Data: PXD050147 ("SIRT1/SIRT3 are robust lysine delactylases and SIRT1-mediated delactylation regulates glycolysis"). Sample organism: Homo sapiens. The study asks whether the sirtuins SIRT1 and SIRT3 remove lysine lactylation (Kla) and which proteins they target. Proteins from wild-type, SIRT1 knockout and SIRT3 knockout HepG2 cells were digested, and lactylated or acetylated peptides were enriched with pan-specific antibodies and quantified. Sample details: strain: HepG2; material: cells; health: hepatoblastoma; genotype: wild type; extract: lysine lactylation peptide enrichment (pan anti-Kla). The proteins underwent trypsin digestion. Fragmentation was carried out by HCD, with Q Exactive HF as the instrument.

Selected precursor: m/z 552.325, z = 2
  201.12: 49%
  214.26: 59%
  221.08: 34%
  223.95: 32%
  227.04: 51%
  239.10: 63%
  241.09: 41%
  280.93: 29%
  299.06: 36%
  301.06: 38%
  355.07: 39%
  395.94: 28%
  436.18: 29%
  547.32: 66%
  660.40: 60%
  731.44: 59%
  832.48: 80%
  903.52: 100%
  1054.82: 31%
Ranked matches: {"VTATALK(+72.02)TAR": "likely"}
Explained peaks: y8 903.52, y7 832.48, y4 547.32, y5 660.40, y6 731.44, b2 201.12